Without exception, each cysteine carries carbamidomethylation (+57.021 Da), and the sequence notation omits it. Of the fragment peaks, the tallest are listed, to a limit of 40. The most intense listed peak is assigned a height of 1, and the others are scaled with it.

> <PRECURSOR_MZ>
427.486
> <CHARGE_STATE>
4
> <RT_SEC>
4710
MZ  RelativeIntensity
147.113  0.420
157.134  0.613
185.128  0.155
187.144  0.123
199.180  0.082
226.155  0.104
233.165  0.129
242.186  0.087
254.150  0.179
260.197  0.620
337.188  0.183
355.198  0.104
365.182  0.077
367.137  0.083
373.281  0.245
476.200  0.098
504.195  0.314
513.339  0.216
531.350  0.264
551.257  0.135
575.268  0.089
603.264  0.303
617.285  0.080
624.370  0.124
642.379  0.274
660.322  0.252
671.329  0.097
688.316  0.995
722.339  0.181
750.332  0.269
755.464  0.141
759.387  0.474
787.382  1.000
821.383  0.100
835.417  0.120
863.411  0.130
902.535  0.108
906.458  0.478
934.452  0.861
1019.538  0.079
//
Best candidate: ALNDHHVFLEGTILK
P(correct): 50%
Other possibilities: ALNDHHVFLEGTLLK - 50%
These differ only by I and L, which have the same mass.
Precursor neutral mass: 1705.915 Da
Annotation under the best match:
147.11,y1
157.13,a2
185.13,b2
187.14,y3^2
242.19,y2-H2O
260.20,y2
367.14,internal-NDH
373.28,y3
504.20,internal-NDHH
513.34,y5-H2O
531.35,y5
551.26,b5
642.38,y6-H2O
660.32,a6
688.32,b6
755.46,y7-H2O
759.39,a7
787.38,b7
902.54,y8-H2O
906.46,a8
934.45,b8

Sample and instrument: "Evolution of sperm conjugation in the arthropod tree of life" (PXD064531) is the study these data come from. Recorded for this sample: organism: Cuerna striata; material: spermatostyles (pooled from several males); extract: SDS-PAGE gel slice, in-gel tryptic digest; fraction: gel slice 2. Proteins were digested with trypsin. Instrument | Orbitrap Fusion Lumos.